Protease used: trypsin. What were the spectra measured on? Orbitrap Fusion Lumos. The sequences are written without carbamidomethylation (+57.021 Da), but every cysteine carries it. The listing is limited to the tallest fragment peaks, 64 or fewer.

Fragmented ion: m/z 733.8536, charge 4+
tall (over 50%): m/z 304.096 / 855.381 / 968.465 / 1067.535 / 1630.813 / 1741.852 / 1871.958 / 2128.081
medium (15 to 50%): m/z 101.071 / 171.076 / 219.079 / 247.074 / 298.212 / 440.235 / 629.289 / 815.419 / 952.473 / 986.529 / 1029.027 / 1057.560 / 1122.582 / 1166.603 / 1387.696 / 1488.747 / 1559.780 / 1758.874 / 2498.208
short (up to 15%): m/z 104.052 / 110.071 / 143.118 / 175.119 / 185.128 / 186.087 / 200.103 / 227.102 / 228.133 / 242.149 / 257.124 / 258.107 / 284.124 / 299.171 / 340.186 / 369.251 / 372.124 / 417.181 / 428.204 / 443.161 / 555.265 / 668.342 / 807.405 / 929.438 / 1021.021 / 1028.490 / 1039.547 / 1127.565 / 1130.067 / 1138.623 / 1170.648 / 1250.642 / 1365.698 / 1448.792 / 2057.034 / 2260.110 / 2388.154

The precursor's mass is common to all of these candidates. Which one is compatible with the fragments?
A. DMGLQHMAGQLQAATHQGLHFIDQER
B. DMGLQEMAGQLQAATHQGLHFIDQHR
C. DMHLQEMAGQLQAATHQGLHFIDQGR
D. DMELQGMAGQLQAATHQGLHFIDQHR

DMGLQEMAGQLQAATHQGLHFIDQHR, candidate B. The b and y ion matches total 7 for A, 22 for B, 2 for C and 19 for D.

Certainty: 99%
Matched peaks:
mz,ion
101.07,imm(Q)
104.05,imm(M)
110.07,imm(H)
175.12,y1
186.09,internal GQ
200.10,internal QA
219.08,a2
242.15,internal LQ
247.07,b2
257.12,internal AGQ
258.11,internal QE
299.17,internal GLQ
304.10,b3
417.18,b4
440.24,y3
555.27,y4
668.34,y5
807.41,y14-NH3^2+
815.42,y6
952.47,y7
1029.03,y18^2+
1122.58,y9
1130.07,y20^2+
1250.64,y10
1387.70,y11
1488.75,y12
1559.78,y13
1630.81,y14
1741.85,y15-NH3
1758.87,y15
1871.96,y16
2057.03,y18
2128.08,y19
2388.15,y21
2498.21,y22-H2O